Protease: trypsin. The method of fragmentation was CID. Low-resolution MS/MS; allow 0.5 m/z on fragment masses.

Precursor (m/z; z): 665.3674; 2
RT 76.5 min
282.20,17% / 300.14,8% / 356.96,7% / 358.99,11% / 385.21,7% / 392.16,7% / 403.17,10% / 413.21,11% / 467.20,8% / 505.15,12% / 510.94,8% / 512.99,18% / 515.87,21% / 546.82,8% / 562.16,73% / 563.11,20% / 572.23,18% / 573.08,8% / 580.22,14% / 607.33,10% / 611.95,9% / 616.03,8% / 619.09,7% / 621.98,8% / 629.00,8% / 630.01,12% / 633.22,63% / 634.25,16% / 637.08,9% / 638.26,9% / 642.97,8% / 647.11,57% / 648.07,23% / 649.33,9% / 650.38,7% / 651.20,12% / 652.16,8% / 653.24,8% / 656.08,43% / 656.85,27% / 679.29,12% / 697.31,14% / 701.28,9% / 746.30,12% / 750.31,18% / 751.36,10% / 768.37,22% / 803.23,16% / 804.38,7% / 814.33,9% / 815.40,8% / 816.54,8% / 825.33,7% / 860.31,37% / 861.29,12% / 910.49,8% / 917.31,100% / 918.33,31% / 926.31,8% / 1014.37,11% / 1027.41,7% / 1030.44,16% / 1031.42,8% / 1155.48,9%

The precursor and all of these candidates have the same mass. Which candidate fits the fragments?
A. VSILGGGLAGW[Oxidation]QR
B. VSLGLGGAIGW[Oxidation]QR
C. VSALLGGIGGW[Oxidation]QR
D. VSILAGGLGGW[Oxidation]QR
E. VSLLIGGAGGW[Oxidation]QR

A (VSILGGGLAGW[Oxidation]QR). Ion matches (b and y): 18 for A, 15 for B, 9 for C, 14 for D and 16 for E.

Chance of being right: 90%
Annotated peaks:
  505.15 y3
  562.16 y4
  633.22 y5
  746.30 y6
  803.23 y7
  860.31 y8
  917.31 y9
  1030.44 y10
  515.87 y10(2+)
  572.23 y11(2+)
  300.14 b3
  413.21 b4
  697.31 b8
  768.37 b9
  825.33 b10
  1027.41 b11
  1155.48 b12
  679.29 b8-H2O
  750.31 b9-H2O
  385.21 a4
  656.08 parent-H2O(2+)
  563.11 y4 13C
  634.25 y5 13C
  751.36 b9-H2O 13C
  804.38 y7 13C
  861.29 y8 13C
  918.33 y9 13C
  1031.42 y10 13C